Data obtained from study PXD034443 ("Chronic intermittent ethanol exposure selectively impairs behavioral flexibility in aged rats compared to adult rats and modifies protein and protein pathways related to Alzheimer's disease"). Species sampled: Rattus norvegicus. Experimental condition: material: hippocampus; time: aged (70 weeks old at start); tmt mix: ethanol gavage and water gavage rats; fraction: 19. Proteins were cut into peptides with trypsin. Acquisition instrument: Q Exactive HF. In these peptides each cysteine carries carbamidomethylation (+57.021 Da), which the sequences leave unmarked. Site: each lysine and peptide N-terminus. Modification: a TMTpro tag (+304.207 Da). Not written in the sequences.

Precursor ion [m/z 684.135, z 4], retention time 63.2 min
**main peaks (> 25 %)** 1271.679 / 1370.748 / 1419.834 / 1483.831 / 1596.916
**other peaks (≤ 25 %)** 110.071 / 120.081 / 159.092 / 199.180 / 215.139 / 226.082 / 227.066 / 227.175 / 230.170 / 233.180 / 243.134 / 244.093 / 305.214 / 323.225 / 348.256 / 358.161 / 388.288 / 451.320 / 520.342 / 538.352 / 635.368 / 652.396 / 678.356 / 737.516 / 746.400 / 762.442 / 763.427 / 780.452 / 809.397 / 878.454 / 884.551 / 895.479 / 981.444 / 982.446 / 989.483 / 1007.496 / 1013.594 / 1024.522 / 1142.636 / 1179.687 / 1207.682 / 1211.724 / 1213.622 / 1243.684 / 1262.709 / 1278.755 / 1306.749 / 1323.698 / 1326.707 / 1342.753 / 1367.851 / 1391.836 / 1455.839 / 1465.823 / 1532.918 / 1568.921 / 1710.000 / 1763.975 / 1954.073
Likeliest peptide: KM[Oxidation]EEEVLLLEDQNSK
Probability: 0.99
Modifications: oxidation on M2 | Calculated monoisotopic mass: 2732.5088 Da | Share of listed intensity explained: 88% | Cleavages seen: 14 of 14 | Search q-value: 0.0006 | Protein's organism: Rattus norvegicus | Residues whose order the peaks leave open: none
Annotation: 199.18 int. LL-CO; 215.14 int. LE-CO; 227.18 int. LL; 243.13 int. LE; 244.09 int. DQ; 305.21 whole tag; 358.16 int. EEV; 451.32 y1; 520.34 y2-H2O; 538.35 y2; 635.37 y3-NH3; 652.40 y3; 737.52 b1; 762.44 y4-H2O; 763.43 y4-NH3; 780.45 y4; 878.45 y5-NH3; 884.55 b2; 895.48 y5; 1007.50 y6-NH3; 1013.59 b3; 1024.52 y6; 1142.64 b4; 1207.68 b5-CH4SO; 1243.68 a5; 1271.68 b5; 1306.75 b6-CH4SO; 1342.75 a6; 1370.75 b6; 1419.83 b7-CH4SO; 1455.84 a7; 1465.82 b7-H2O; 1483.83 b7; 1532.92 b8-CH4SO; 1568.92 a8; 1596.92 b8; 1710.00 b9; 1954.07 b11